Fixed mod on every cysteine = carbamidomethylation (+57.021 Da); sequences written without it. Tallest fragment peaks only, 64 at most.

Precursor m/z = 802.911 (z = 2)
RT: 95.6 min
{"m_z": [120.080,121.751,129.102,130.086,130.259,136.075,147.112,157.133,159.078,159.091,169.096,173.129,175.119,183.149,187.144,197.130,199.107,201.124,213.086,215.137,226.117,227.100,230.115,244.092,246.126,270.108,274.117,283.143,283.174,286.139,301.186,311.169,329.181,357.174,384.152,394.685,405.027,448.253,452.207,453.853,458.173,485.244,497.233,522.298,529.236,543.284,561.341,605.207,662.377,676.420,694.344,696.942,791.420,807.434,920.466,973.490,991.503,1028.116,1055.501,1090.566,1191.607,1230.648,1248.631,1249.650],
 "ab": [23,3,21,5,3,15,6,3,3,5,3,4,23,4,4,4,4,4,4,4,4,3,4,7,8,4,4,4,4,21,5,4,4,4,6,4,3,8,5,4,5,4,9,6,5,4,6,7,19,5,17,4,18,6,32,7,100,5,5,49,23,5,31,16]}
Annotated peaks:
  991.503 y9
  1090.566 y10
  920.466 y8
  1248.631 y12
  1191.607 y11
  175.119 y1
  286.139 b3
  662.377 y6
  791.420 y7
  497.233 b6-H2O
  448.253 y4
  973.490 y9-H2O
  244.092 GDA internal
  561.341 y5
  1230.648 y12-H2O
  329.181 a4
  197.130 TL-H2O internal
  357.174 b4
  201.124 TV internal
  187.144 TL-CO internal
  215.137 TL internal
  173.129 TV-CO internal
Proposed peptide: LGDAGTVAEETLSSVR
Confidence in the match: confident, 99%
Mods: none; Calculated monoisotopic mass: 1603.8053 Da; Share of listed intensity explained: 60%; Backbone bonds with an ion: 11 of 15; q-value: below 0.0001; From protein: Uncharacterized protein (MEDL_20529, A0A8S3RGM5); Location: 379-394; Observed mass: 1603.807 Da

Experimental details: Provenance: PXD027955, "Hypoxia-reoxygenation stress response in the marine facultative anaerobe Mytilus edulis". organism=Mytilus edulis. Experimental condition: material: digestive gland mitochondria; extract: phosphoprotein enrichment; treatment: normoxic control. Digest: trypsin. Instrument: Q Exactive.